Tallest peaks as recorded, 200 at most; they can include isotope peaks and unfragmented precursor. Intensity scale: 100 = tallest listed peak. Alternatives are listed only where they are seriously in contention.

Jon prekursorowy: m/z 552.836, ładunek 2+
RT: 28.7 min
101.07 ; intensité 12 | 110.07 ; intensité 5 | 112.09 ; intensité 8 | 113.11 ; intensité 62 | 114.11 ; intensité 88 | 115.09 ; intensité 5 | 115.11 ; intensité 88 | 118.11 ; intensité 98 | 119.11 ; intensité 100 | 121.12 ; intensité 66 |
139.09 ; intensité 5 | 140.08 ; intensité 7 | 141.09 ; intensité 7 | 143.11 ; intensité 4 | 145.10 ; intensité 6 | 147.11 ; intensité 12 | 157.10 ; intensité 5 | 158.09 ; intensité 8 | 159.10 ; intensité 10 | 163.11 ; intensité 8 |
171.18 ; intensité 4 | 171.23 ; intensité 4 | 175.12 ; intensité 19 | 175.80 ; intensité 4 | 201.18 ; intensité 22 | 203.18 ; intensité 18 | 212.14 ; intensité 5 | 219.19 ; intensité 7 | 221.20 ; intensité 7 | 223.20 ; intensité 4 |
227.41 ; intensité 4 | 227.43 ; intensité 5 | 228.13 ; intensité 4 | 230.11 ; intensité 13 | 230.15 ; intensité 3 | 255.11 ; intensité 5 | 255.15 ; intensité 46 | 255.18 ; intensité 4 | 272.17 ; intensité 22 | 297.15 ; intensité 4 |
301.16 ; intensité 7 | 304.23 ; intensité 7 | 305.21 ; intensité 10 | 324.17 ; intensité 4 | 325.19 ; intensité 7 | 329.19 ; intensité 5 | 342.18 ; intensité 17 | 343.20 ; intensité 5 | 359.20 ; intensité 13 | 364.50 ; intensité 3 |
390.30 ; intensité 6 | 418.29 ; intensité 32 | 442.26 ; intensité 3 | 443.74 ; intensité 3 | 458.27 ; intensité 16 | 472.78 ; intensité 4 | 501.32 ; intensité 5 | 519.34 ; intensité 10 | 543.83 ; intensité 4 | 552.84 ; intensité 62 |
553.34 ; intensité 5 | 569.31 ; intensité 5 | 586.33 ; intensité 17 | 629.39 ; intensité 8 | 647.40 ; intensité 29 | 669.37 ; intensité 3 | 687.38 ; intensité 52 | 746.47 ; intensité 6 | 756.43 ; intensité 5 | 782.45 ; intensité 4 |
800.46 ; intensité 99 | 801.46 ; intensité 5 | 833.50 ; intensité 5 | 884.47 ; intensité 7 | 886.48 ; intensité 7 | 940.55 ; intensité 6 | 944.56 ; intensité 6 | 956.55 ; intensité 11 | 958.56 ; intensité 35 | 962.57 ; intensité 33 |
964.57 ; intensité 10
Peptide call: [iTRAQ8plex]-LTQVSPR [confident, 99%]
Modified residues: an iTRAQ 8-plex tag on the N-terminus; Chemical formula: C41[13C]7H85N14[15N]O14; Monoisotopic mass: 1103.6606 Da; Explained intensity: 66%
Fragment annotation: 101.07 imm(Q), 112.09 imm(R-NH3), 113.11 reporter, 114.11 reporter, 115.11 reporter, 118.11 reporter, 119.11 reporter, 121.12 reporter, 158.09 y1-NH3, 175.12 y1, 255.15 y2-NH3, 272.17 y2, 342.18 y3-NH3, 359.20 y3, 390.30 a1, 418.29 b1, 458.27 y4, 501.32 b2-H2O, 519.34 b2, 543.83 prec-H2O++, 552.84 prec++, 553.34 prec++ M+1, 569.31 y5-NH3, 586.33 y5, 629.39 b3-H2O, 647.40 b3, 669.37 y6-H2O, 687.38 y6, 746.47 b4, 833.50 b5

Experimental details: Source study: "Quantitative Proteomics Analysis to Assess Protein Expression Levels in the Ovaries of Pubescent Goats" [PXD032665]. Species sampled: Capra hircus. Experimental condition: strain: Anhui white goat; material: ovary; itraq mix: prepubertal and pubertal ovaries. Proteolysis: trypsin. MS instrument: Q Exactive HF.